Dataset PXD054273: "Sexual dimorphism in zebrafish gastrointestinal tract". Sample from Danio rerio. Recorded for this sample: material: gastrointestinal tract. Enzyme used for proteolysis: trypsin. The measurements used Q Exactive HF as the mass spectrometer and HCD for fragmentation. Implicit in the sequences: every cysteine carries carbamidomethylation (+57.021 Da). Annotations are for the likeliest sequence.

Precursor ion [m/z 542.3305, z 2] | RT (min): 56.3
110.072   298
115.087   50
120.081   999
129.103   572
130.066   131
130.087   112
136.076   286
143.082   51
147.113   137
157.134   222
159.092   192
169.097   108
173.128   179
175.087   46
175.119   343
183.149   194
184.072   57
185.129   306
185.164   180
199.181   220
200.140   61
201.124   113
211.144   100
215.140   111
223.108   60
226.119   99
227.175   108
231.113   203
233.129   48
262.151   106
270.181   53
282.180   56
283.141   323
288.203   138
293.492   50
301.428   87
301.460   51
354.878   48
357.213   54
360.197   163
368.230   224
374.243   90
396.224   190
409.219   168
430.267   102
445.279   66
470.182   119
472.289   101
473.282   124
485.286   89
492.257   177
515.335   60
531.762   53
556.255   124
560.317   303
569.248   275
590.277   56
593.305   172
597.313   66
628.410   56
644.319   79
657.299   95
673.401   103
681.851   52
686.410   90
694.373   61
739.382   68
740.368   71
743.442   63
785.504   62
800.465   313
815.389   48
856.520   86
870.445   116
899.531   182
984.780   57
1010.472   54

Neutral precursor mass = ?
1082.646 Da, from (m/z − 1.00728) × 2.

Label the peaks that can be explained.
175.119 -> y1; 288.203 -> y2; 515.335 -> y4; 628.410 -> y5; 743.442 -> y6; 800.465 -> y7; 899.531 -> y8; 185.129 -> b2; 157.134 -> a2

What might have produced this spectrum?
ALVGDIVQIR (99%)

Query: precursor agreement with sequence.
We calculate m/z 542.3297, so the error is +1.5 ppm.

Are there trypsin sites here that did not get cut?
It has none.